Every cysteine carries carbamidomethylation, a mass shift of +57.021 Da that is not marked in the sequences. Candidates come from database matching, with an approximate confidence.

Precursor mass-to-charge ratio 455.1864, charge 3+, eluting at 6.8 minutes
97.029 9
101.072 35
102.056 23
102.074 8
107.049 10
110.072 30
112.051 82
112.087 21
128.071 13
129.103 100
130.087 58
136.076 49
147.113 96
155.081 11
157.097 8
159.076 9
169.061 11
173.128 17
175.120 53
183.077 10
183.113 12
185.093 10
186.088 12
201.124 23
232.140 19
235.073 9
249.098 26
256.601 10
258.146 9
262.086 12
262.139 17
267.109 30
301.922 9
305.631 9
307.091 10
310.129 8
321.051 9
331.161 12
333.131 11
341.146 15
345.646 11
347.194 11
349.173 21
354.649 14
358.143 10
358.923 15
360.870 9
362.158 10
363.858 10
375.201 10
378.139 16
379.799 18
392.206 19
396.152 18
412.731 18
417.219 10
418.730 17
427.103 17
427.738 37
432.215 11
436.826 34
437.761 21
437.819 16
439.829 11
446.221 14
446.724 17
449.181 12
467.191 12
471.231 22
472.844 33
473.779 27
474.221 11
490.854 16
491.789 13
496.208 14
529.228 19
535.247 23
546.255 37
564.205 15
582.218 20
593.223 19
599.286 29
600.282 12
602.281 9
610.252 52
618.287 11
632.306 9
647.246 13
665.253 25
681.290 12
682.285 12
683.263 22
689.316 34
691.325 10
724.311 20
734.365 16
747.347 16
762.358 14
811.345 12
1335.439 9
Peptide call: EHEADTANM[+15.9949]SDK - 99%
Modified residues: oxidation on M9
Error: +1.2 ppm
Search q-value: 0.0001
Protein match: N-alpha-acetyltransferase 15, NatA auxiliary subunit (NAA15, Q9BXJ9)
Location: 579-590
Species: Homo sapiens
Measured neutral mass: 1362.537 Da
Order not fixed by the main ion series: E1-H2
Fragment annotation: a1 (102.056), H immonium (110.072), y1-H2O (129.103), y1-NH3 (130.087), y1 (147.113), b2-H2O (249.098), y2 (262.139), b2 (267.109), y5++ (305.631), y3-H2O (331.161), b6-H2O++ (333.131), y6++ (341.146), y3 (349.173), b3-H2O (378.139), b3 (396.152), y8++ (449.181), b4 (467.191), y4 (496.208), y5-CH4SO (546.255), b5-H2O (564.205), b5 (582.218), y5-NH3 (593.223), y5 (610.252), b6-H2O (665.253), y6 (681.290), b6 (683.263)

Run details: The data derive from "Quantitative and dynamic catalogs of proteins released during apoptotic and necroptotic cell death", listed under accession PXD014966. The sample was prepared from Homo sapiens. Proteins were cut into peptides with trypsin. Fragmentation was carried out by HCD.